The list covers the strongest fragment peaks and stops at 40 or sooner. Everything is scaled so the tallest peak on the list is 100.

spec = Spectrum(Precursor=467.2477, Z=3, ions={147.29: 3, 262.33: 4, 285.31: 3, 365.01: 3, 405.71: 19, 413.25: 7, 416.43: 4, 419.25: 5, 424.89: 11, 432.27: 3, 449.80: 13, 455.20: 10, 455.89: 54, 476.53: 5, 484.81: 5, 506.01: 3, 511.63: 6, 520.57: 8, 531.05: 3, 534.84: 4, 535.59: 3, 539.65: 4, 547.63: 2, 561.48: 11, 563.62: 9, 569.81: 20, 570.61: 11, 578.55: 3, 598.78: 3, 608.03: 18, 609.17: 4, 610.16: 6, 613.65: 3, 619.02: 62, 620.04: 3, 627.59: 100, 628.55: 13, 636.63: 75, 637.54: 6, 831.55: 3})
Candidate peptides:
1. KGHQRSHHAVDK	0.99
Modified residues: none | Precursor error: -1.1 ppm | Explained intensity: 52% | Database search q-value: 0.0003 | Protein's organism: Oryza sativa | Measured neutral mass: 1398.721 Da
Matched peaks:
* 147.29 = y1
* 262.33 = y2
* 285.31 = y5++
* 405.71 = y10+++
* 416.43 = b7++
* 424.89 = y11+++
* 432.27 = y4
* 484.81 = b8++
* 520.57 = b9++
* 569.81 = b10++
* 608.03 = y10++
* 627.59 = b11++
* 636.63 = y11++
* 831.55 = b7

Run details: The biological source of the sample is Oryza sativa. The sample: material: undifferentiated cultured cells; extract: tryptic digest. Protease for the digest: trypsin. Source instrument: LTQ Orbitrap. Low-resolution MS/MS; allow 0.5 m/z on fragment masses.